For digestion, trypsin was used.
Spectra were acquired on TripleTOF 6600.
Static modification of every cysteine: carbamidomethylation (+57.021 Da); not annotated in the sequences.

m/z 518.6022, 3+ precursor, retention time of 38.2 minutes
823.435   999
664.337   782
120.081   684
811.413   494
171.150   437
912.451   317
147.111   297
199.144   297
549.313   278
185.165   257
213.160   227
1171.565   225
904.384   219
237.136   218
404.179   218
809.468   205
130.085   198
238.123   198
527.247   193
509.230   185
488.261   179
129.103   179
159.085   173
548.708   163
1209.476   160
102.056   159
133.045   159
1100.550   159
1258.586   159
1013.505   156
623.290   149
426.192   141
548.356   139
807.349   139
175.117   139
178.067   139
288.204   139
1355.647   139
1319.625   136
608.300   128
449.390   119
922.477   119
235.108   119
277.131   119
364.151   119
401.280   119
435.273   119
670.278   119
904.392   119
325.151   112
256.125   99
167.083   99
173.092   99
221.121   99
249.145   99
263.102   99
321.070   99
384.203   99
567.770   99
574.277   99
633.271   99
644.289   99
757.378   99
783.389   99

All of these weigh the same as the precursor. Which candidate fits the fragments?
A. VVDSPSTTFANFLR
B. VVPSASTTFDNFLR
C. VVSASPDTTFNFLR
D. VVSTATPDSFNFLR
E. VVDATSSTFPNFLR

VVPSASTTFDNFLR, listed as B. Counting the matched b and y ions gives 6 for A, 13 for B, 8 for C, 6 for D and 6 for E.

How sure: 99%
Assigned peaks: 120.081 immonium F, 171.150 a2, 175.117 y1, 199.144 b2, 288.204 y2, 364.151 internal-TFD, 435.273 y3, 549.313 y4, 664.337 y5, 811.413 y6, 912.451 y7, 1013.505 y8, 1100.550 y9, 1171.565 y10, 1258.586 y11, 1355.647 y12